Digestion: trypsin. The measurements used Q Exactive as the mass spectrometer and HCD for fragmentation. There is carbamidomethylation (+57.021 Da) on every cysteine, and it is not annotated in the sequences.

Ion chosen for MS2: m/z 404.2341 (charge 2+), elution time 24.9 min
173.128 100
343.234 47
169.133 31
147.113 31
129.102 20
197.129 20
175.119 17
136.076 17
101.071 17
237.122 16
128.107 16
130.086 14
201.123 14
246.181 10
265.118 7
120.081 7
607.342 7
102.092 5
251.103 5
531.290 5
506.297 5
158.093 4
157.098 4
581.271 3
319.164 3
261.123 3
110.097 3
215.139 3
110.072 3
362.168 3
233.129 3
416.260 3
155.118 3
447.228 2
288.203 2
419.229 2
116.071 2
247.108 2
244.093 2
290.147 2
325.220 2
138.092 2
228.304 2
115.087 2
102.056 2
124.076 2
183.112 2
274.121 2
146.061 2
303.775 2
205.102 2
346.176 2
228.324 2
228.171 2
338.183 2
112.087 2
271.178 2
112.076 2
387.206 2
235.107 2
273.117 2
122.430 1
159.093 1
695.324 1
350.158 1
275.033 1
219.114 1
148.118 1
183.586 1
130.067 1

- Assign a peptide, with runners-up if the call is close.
    TVTYPVK | secure

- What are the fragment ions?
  {"a2": 173.13, "y3": 343.23, "PV-28 internal": 169.13, "y1": 147.11, "y1-18": 129.10, "PV internal": 197.13, "imm(Y)": 136.08, "TY-28 internal": 237.12, "y1-17": 130.09, "b2": 201.12, "y2": 246.18, "TY internal": 265.12, "y5": 607.34, "y4": 506.30, "YP internal": 261.12, "TYP internal": 362.17, "YP-28 internal": 233.13, "b4-18": 447.23, "TY-18 internal": 247.11, "b2-18": 183.11, "y2-18": 228.17, "y1 iso1": 148.12}

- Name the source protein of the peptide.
  RH04334p (Vajk2, Q8SZM2), residues 107 to 113.

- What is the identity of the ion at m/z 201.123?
  You are looking at b2 at m/z 201.123, which corresponds to the first 2 residues (TV), charge 1+.